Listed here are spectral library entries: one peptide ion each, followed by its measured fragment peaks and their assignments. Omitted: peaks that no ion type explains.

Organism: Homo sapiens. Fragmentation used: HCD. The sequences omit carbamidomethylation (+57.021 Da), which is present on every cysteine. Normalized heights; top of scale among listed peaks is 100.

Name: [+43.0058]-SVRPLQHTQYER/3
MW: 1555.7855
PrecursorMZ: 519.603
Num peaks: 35
136.076 9 immonium Y
158.093 9 y1-NH3+
175.119 56 y1+
212.104 8 b2-H2O+
221.104 11 int HT-H2O
230.114 11 b2+
239.114 6 int HT
293.115 6 int YE
304.163 8 y2+
339.203 6 int PLQ
386.215 37 b3+
408.194 36 y6-H2O++
417.202 8 y6++
431.241 9 b7++
450.200 8 y3-NH3+
467.225 27 y3+
472.759 6 b8-H2O++
481.770 8 b8++
513.599 51 precursor-H2O+++
545.795 8 b9++
568.358 24 a5+
577.794 7 y9-NH3++
578.256 14 y4-NH3+
595.283 58 y4+
596.351 55 b5+
655.833 16 y10-NH3++
678.326 9 y5-H2O+
696.332 100 y5+
696.414 34 a6+
707.391 10 b6-NH3+
713.887 8 y11++
724.411 94 b6+
815.379 11 y6-H2O+
833.392 32 y6+
961.463 7 y7+
Est. probability: 0.99